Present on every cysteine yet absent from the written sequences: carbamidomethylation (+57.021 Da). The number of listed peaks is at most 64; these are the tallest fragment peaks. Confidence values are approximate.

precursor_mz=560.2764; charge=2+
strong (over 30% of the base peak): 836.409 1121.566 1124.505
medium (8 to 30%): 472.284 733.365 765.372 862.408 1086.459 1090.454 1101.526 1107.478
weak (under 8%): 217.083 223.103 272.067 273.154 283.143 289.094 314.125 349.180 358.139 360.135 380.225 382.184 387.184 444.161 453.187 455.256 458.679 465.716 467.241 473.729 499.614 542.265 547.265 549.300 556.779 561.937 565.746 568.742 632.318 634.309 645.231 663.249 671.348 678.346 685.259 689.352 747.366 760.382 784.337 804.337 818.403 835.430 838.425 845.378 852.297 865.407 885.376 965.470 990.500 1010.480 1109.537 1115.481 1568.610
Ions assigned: y6+ at 733.37; y4+ at 472.28; y7+ at 862.41; y8+ at 990.50; y5+ at 632.32; b3+ at 387.18; y4-NH3+ at 455.26; y7-NH3+ at 845.38
Rank 1: EKETCPLSR
How sure: 0.90
PTMs: only the fixed ones
Molecular formula: C45H78N14O17S
Calculated mass: 1118.5390 Da
Matched intensity: 12%
Neutral mass: 1118.538 Da
Order not fixed by the main ion series: P6-R9

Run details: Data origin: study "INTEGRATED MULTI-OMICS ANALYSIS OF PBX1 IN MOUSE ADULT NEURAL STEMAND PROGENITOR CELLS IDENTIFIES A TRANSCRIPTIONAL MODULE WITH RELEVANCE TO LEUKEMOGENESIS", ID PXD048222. The sample material stems from Mus musculus. The study examines how the transcription factor PBX1 acts in adult mouse neurogenesis, combining ChIP-seq, ATAC-seq, RNA-seq and spatial transcriptomics. Mass spectrometry was used to validate predicted PBX1 interaction partners, such as the class I bHLH proteins TCF3, TCF4 and TCF12, in adult neural stem and progenitor cells. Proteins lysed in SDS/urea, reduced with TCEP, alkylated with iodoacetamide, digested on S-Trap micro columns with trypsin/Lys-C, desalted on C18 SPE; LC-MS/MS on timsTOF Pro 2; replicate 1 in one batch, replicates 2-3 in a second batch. Digestion: trypsin. What were the spectra measured on? timsTOF Pro 2. The peak lists were processed by MaxQuant, which moves fragments of known charge to their 1+ m/z.